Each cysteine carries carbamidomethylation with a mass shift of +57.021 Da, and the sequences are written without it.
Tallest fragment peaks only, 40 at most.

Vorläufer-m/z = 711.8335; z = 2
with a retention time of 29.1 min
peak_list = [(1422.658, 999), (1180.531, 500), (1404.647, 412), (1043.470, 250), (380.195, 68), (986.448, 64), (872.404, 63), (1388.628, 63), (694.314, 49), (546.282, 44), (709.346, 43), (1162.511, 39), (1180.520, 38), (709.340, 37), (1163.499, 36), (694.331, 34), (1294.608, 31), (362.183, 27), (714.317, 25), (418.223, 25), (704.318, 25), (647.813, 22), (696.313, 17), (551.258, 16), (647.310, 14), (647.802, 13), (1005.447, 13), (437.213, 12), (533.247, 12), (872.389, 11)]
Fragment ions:
418.223,y3
546.282,y4
709.340,y5
872.404,y6
986.448,y7
1043.470,y8
1180.531,y9
647.310,y10 2+
380.195,b3
437.213,b4
551.258,b5
714.317,b6
1005.447,b8
1163.499,y9-NH3
362.183,b3-H2O
533.247,b5-H2O
696.313,b6-H2O
1422.658,precursor
647.813,y10 2+ 13C
Sequence: EIHGNYYQWGR (tentative); else ELHGNYYQWGR (tentative)
Measured neutral mass: 1421.652 Da

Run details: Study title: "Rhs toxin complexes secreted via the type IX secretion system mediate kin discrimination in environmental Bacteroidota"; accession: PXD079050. Organism(s): Chryseobacterium nematophagum. Conditions of this sample: material: culture supernatant (secreted proteins); genotype: wild type; time: overnight culture; extract: TCA precipitation. Proteins were digested with trypsin. Tandem mass spectra were obtained on timsTOF HT.